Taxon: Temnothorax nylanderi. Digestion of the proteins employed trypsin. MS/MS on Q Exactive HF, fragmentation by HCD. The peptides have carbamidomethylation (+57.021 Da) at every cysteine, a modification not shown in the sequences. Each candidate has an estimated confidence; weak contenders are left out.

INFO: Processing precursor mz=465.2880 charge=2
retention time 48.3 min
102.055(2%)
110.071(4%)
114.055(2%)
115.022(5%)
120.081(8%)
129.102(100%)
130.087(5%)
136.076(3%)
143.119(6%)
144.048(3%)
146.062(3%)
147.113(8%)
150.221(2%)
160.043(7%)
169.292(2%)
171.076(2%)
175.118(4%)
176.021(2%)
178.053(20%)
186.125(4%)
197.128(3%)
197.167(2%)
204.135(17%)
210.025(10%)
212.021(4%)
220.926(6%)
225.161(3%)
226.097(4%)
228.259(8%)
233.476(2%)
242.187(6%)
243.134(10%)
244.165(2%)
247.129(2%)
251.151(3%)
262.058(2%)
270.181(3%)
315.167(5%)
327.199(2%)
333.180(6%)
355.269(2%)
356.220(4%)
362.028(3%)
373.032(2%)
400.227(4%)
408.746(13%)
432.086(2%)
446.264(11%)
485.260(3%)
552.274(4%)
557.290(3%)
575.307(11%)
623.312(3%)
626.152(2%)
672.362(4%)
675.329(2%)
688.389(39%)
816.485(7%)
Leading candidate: LKLELEGK
Assignment confidence: 99%
Also possible: -
Molecular formula: C42H76N10O13 | Monoisotopic mass: 928.5593 Da | Share of listed intensity explained: 61% | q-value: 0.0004 | Observed mass: 928.561 Da | Order not shown by the fragments: none
Assigned peaks:
imm. E: 102.055
y1-H2O+: 129.102
y1-NH3+: 130.087
y1+: 147.113
y2-H2O+: 186.125
y2+: 204.135
b2-NH3+: 225.161
b2+: 242.187
y3-H2O+: 315.167
y3+: 333.180
b3+: 355.269
int(LEL): 356.220
y7++: 408.746
y4+: 446.264
int(LELE): 485.260
y5-H2O+: 557.290
y5+: 575.307
y6+: 688.389
y7+: 816.485